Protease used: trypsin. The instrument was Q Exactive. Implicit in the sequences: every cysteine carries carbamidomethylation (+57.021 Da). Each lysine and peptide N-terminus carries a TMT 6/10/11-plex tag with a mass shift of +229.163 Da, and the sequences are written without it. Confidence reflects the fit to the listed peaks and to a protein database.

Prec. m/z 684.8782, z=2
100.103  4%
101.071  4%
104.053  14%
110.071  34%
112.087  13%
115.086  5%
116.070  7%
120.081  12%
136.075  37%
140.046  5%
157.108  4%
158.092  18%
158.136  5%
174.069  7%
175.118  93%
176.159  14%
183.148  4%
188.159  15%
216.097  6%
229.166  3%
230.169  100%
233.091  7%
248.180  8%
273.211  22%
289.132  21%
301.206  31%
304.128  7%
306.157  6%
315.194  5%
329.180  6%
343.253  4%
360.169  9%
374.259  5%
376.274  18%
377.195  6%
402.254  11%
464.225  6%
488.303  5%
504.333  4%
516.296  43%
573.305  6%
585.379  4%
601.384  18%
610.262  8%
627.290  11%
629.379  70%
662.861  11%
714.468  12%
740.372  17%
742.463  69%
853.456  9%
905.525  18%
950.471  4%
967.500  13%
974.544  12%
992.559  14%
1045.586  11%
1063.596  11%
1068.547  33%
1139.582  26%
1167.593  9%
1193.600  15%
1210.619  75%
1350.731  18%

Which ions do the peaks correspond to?
175.118  y1 +R
306.157  y2 +M
377.195  y3 +A
464.225  y4 +S
627.290  y5 +Y
740.372  y6 +I
853.456  y7 +I
967.500  y8 +N
1068.547  y9 +T
301.206  b1 +A
402.254  b2 +T
516.296  b3 +N
629.379  b4 +I
742.463  b5 +I
905.525  b6 +Y
992.559  b7 +S
1063.596  b8 +A
157.108  y1-H2O
158.092  y1-NH3
289.132  y2-NH3
360.169  y3-NH3
610.262  y5-NH3
950.471  y8-NH3
974.544  b7-H2O
1045.586  b8-H2O
273.211  a1
374.259  a2
488.303  a3
601.384  a4
714.468  a5
216.097  int TN
329.180  int TNI
104.053  immonium M
112.087  immonium R-NH3
136.075  immonium Y
230.169  tag ion

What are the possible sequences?
1) ATNIIYSAMR | 99%